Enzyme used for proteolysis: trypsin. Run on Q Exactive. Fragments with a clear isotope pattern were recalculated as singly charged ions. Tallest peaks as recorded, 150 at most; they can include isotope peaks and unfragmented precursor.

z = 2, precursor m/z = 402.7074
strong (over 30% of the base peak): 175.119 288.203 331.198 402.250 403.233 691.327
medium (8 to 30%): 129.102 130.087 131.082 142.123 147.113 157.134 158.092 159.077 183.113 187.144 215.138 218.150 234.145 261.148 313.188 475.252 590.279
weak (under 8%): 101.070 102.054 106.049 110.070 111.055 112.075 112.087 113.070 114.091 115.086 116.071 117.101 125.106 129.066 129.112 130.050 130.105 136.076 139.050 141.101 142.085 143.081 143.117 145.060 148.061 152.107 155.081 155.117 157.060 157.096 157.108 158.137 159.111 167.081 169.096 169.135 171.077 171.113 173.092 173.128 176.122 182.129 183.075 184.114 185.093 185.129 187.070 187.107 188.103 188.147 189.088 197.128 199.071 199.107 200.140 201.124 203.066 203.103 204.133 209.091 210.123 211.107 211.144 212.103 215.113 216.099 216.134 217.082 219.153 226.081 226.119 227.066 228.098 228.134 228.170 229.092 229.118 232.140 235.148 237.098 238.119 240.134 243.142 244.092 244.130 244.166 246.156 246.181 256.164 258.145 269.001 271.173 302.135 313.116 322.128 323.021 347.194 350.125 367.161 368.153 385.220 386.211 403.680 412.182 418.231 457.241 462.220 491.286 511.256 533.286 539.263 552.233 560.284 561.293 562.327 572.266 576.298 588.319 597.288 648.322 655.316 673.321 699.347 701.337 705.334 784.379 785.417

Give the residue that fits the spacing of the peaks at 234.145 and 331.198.
The difference is 97.053, which corresponds to proline (P), residue mass 97.053.

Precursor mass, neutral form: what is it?
803.400 Da = 2 × (m/z − 1.00728).

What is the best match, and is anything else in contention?
#1 ITDGSPSK, 99%

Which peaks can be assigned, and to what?
y1-H2O 129.102 | y1-NH3 130.087 | y1 147.113 | a2 187.144 | a2 iso1 188.147 | b2-H2O 197.128 | b2 215.138 | y2-H2O 216.134 | y2 234.145 | y2 iso1 235.148 | y3-H2O 313.188 | y3 331.198 | y4 418.231 | y5-H2O 457.241 | y5 475.252 | y6-H2O 572.266 | y6 590.279 | y7-H2O 673.321 | y7 691.327